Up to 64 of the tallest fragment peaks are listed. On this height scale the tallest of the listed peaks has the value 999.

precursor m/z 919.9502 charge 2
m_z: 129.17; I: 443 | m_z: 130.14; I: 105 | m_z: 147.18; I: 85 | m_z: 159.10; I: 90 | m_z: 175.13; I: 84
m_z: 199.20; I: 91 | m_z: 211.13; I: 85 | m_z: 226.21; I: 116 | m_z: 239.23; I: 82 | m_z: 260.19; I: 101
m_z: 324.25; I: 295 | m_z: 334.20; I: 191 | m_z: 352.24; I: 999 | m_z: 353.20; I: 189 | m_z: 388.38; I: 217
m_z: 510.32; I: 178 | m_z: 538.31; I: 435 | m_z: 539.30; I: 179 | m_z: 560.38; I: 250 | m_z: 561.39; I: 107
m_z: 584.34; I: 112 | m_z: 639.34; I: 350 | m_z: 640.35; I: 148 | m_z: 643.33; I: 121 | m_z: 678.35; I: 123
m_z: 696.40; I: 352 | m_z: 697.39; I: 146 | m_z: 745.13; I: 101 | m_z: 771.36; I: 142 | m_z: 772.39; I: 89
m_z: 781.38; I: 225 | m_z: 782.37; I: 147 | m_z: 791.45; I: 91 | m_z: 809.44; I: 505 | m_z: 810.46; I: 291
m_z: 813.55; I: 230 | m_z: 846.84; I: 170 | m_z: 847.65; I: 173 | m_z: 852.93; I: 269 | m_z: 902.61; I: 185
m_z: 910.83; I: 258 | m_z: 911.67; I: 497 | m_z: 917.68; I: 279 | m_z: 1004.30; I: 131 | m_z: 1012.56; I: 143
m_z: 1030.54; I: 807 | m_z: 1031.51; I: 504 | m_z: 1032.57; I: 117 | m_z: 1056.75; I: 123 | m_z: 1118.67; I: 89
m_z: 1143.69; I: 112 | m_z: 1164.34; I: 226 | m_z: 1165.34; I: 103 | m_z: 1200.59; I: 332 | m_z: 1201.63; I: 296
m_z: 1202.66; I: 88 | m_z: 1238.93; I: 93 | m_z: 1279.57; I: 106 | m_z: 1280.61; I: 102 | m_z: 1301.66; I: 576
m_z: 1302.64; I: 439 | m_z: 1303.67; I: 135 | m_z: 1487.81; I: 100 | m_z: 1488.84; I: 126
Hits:
- (ac)-ATHWTGLPEEDGDKLK: almost certain
Modified residues: acetylation on the N-terminus; Share of listed intensity explained: 69%; Backbone bonds with an ion: 9 of 15; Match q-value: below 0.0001; Protein: Rho GTPase-activating protein 21 (Arhgap21, Q6DFV3); Neutral mass: 1837.886 Da; Order not shown by the fragments: A1-H3, P8-D11, G12-D13
Ions assigned: {"y1": 147.18, "y2": 260.19, "y3": 388.38, "y5": 560.38, "y9": 1030.54, "y10": 1143.69, "y11": 1200.59, "y12": 1301.66, "y13": 1487.81, "b3": 352.24, "b4": 538.31, "b5": 639.34, "b6": 696.40, "b7": 809.44, "b11": 1279.57, "y1-H2O": 129.17, "y9-H2O": 1012.56, "b3-H2O": 334.20, "b6-H2O": 678.35, "b7-H2O": 791.45, "a3": 324.25, "a4": 510.32, "a7 or b14-H2O²⁺": 781.38, "precursor-H2O²⁺": 910.83, "immonium W": 159.10, "b3 isotope": 353.20, "b4 isotope": 539.30, "y5 isotope": 561.39, "b5 isotope": 640.35, "b6 isotope": 697.39, "b7 isotope": 810.46, "y9 isotope": 1031.51, "y11 isotope": 1201.63, "b11 isotope": 1280.61, "y12 isotope": 1302.64}

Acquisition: The sample derives from Mus musculus. Sample conditions: strain: TX1072 female embryonic stem cell line or derived clone; material: embryonic stem cell nuclear extract; extract: anti-FLAG immunoprecipitation, on-bead digest. Proteins were proteolysed with trypsin. Peptides were fragmented with HCD and the spectra were recorded on Orbitrap Fusion. Expect fragment mass errors of up to 0.5 m/z.